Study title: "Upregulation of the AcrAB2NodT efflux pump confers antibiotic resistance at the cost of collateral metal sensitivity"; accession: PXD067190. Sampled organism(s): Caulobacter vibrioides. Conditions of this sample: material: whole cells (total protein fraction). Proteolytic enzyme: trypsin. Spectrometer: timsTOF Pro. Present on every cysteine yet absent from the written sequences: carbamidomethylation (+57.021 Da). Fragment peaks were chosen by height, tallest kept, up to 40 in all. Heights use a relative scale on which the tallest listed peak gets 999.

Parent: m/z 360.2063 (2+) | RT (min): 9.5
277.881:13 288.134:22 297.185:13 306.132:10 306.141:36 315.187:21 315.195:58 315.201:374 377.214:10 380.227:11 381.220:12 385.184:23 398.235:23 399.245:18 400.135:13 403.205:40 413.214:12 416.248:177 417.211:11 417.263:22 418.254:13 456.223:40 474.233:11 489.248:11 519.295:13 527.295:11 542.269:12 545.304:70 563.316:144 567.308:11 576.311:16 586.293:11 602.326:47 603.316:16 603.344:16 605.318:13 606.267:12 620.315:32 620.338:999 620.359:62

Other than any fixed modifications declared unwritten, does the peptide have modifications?
No, none.

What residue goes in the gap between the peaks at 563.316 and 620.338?
The difference is 57.022, which corresponds to glycine (G), residue mass 57.021.

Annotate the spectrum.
{"y3": 315.201, "y4": 416.248, "y5": 563.316, "y6": 620.338, "y4-H2O": 398.235, "y5-H2O": 545.304, "y6-H2O": 602.326, "y6-NH3": 603.316, "int FTPA": 417.211}

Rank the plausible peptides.
VGFTPAK
Probability correct: 0.95

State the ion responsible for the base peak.
m/z: 620.338 | Ion: y6 | Description: the last 6 residues (GFTPAK), charge 1+

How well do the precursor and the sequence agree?
The m/z should be 360.2080 in theory, so the error is -4.6 ppm.